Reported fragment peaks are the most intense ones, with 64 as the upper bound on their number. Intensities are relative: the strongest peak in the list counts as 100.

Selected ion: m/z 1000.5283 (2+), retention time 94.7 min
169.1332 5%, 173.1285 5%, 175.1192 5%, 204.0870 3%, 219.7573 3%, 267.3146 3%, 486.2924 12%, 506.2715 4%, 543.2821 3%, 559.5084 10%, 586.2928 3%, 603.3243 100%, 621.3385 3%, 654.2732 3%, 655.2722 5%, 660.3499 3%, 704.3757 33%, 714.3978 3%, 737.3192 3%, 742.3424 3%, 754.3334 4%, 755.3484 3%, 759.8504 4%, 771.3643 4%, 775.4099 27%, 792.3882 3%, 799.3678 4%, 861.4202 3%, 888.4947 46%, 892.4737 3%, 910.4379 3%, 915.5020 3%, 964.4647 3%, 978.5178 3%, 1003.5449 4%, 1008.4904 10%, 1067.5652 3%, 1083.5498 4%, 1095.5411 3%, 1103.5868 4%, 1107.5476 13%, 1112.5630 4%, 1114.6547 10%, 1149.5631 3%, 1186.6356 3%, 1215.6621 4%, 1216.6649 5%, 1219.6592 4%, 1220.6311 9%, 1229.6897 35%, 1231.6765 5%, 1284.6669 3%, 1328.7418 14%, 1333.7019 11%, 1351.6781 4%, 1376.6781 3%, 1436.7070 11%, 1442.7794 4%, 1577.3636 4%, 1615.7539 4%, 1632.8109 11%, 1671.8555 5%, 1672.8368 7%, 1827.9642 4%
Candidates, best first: {"SIQDNNVDLILATPPFSR": 0.99}
Modified residues: none
Formula: C88H142N24O29
Share of listed intensity explained: 55%
Bond coverage: 9 of 17
Residues whose order the peaks leave open: S1-Q3, D4-V7, P15-S17
Ions assigned:
169.1332 5% [?], 173.1285 5% [a2], 175.1192 5% [y1], 204.0870 3% [?], 219.7573 3% [?], 267.3146 3% [?], 486.2924 12% [?], 506.2715 4% [y4], 543.2821 3% [?], 559.5084 10% [?], 586.2928 3% [y5-17], 603.3243 100% [y5], 621.3385 3% [?], 654.2732 3% [?], 655.2722 5% [b6-17], 660.3499 3% [?], 704.3757 33% [y6], 714.3978 3% [?], 737.3192 3% [?], 742.3424 3% [?], 754.3334 4% [b7-17], 755.3484 3% [?], 759.8504 4% [?], 771.3643 4% [b7], 775.4099 27% [y7], 792.3882 3% [?], 799.3678 4% [?], 861.4202 3% [?], 888.4947 46% [y8], 892.4737 3% [?], 910.4379 3% [?], 915.5020 3% [?], 964.4647 3% [?], 978.5178 3% [?], 1003.5449 4% [?], 1008.4904 10% [?], 1067.5652 3% [?], 1083.5498 4% [?], 1095.5411 3% [b10-17], 1103.5868 4% [?], 1107.5476 13% [?], 1112.5630 4% [b10], 1114.6547 10% [y10], 1149.5631 3% [?], 1186.6356 3% [?], 1215.6621 4% [?], 1216.6649 5% [?], 1219.6592 4% [?], 1220.6311 9% [?], 1229.6897 35% [y11], 1231.6765 5% [?], 1284.6669 3% [?], 1328.7418 14% [?], 1333.7019 11% [?], 1351.6781 4% [?], 1376.6781 3% [?], 1436.7070 11% [?], 1442.7794 4% [?], 1577.3636 4% [?], 1615.7539 4% [?], 1632.8109 11% [?], 1671.8555 5% [y15], 1672.8368 7% [?], 1827.9642 4% [?]

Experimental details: Sample organism: Homo sapiens. Sample details: strain: NB4; material: cells; medium: RPMI-1640; method: label-free nanoLC-MS/MS, Q Exactive, Top10 HCD. Fragmentation: HCD.